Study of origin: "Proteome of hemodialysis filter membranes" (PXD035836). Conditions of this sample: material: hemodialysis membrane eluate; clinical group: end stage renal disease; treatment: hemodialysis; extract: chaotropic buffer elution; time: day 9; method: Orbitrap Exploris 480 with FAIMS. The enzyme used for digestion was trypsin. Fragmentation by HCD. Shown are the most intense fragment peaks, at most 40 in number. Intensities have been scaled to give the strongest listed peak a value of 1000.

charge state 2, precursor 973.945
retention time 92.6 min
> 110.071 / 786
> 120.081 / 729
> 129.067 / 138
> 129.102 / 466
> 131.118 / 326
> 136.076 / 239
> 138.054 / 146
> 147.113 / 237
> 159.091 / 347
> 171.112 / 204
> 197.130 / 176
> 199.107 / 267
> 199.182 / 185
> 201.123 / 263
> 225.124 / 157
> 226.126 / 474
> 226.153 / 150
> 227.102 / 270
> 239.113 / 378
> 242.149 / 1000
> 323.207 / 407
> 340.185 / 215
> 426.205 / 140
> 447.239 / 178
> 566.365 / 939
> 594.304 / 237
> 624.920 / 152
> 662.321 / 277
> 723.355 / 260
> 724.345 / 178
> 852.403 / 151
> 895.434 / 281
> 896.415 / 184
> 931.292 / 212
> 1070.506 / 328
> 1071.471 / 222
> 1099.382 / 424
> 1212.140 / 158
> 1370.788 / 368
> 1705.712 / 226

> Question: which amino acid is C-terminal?
It is lysine (K).

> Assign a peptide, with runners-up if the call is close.
LQLEDDYAFQ(deam)EFNWK (0.98)

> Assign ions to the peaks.
147.113 y1, 447.239 y3, 594.304 y4, 723.355 y5, 852.403 y6, 1070.506 y8, 1705.712 y13, 242.149 b2, 129.102 y1-H2O, 225.124 b2-NH3, 120.081 F immonium, 136.076 Y immonium, 159.091 W immonium

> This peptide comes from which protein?
Spectrin alpha chain, erythrocytic 1 (SPTA1, P02549), residues 1922 to 1936.

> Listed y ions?
y1, y3, y4, y5, y6, y8 and y13.

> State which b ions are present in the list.
b2.